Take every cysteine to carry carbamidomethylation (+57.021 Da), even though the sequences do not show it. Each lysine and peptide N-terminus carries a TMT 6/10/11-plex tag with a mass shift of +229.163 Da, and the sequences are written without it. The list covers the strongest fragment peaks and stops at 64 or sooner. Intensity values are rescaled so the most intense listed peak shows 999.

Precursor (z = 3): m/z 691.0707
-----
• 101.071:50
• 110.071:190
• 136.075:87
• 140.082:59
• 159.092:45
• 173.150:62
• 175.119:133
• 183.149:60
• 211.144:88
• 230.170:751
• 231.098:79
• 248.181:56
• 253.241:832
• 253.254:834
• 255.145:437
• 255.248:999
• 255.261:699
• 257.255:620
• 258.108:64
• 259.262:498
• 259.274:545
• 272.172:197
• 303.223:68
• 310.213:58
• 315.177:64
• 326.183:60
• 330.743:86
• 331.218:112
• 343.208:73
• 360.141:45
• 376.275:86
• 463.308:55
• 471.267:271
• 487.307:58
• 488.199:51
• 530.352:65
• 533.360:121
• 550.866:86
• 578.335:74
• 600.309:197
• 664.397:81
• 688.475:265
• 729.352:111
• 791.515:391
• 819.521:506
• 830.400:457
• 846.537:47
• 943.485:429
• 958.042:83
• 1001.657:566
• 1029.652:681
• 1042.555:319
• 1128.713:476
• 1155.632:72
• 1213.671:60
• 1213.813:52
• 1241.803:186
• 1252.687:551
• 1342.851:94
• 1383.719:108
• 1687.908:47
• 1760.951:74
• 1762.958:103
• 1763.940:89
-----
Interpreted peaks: 175.12 y1 | 272.17 y2 | 343.21 y3 | 471.27 y4 | 600.31 y5 | 729.35 y6 | 830.40 y7 | 943.49 y8 | 1042.56 y9 | 1155.63 y10 | 1252.69 y11 | 1383.72 y12 | 331.22 b1 | 688.48 b2 | 819.52 b3 | 1029.65 b5 | 1128.71 b6 | 1241.80 b7 | 1342.85 b8 | 255.15 y2-NH3 | 326.18 y3-NH3 | 303.22 a1 | 791.52 a3 | 1001.66 a5 | 1213.81 a7 | 183.15 int PL-CO | 211.14 int PL | 231.10 int TE | 258.11 int EQ | 310.21 int PLV | 360.14 int TEE | 488.20 int TEEQ | 101.07 Q immonium | 230.17 cleaved tag
Candidates:
1) TKMPLVITEEQAPR 99%
Formula: C86[13C]8H161N21[15N]2O26S
Mass error: -0.5 ppm
Source protein: Neural cell adhesion molecule (MGAL_10B029499, A0A8B6EE91)
Location: 118-131
Species: Mytilus galloprovincialis
Precursor neutral mass: 2070.190 Da
Order not fixed by the main ion series: none

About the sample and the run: The sample under study is from Mytilus galloprovincialis. Sample conditions: material: oocytes; multiplexed conditions: seawater control, DMSO 1.5 M, ethylene glycol 1.5 M, each cryoprotectant with flash freezing or monitored slow freezing; fraction: 6. Cleavage enzyme: trypsin. Mass spectrometer: LTQ Orbitrap Elite.